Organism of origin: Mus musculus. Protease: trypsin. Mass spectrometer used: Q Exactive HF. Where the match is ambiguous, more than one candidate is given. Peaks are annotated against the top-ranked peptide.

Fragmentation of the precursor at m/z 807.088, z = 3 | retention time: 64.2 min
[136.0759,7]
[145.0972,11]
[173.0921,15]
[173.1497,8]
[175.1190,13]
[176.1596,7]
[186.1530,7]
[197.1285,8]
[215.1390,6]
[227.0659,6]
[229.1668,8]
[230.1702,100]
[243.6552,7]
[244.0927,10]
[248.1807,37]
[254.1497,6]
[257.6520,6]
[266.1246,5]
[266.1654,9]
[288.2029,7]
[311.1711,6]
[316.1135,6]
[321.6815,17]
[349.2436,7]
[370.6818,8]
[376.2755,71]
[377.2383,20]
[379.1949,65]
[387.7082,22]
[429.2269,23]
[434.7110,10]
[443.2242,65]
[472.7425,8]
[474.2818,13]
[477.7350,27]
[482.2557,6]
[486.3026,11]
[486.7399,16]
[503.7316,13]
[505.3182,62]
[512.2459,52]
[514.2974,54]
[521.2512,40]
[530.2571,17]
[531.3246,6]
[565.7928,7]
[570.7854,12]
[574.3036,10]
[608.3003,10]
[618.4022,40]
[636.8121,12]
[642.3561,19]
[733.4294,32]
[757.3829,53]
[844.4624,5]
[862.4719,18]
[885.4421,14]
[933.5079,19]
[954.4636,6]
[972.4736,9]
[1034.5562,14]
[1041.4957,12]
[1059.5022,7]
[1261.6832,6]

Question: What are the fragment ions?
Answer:
  376.2755 y_1 +K[TMT6plex]
  505.3182 y_2 +E
  618.4022 y_3 +I
  733.4294 y_4 +D
  862.4719 y_5 +E
  933.5079 y_6 +A
  1034.5562 y_7 +T
  1261.6832 y_10 +GGL
  377.2383 b_1 +[TMT6plex]-F
  514.2974 b_2 +H
  257.6520 b_2^2
  642.3561 b_3 +Q
  321.6815 b_3^2
  757.3829 b_4 +D
  379.1949 b_4^2
  885.4421 b_5 +Q
  443.2242 b_5^2
  972.4736 b_6 +S
  486.7399 b_6^2
  1059.5022 b_7 +S
  530.2571 b_7^2
  608.3003 b_9^2 +VG
  636.8121 b_10^2 +G
  844.4624 y_5-H2O
  370.6818 b_4-NH3^2
  434.7110 b_5-NH3^2
  954.4636 b_6-H2O
  477.7350 b_6-H2O^2
  1041.4957 b_7-H2O
  521.2512 b_7-H2O^2
  570.7854 b_8-H2O^2
  349.2436 a_1
  486.3026 a_2
  145.0972 int(TA-CO)
  173.0921 int(TA)
  197.1285 int(LT-H2O)
  215.1390 int(LT)
  244.0927 int(QD)
  266.1246 int(HQ)
  316.1135 int(AED)
  230.1702 intact tag

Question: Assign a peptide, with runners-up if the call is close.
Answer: [TMT6plex]-FHQDQSSVGGLTAEDIEK[TMT6plex], probability 0.99

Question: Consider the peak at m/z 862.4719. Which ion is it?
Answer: m/z 862.4719 is due to y_5, that is, the last 5 residues (EDIEK), charge 1+.

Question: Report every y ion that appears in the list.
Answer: y1, y2, y3, y4, y5, y6, y7 and y10.

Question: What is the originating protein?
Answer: Atypical kinase COQ8A, mitochondrial (Coq8a, Q60936), residues 160 to 177.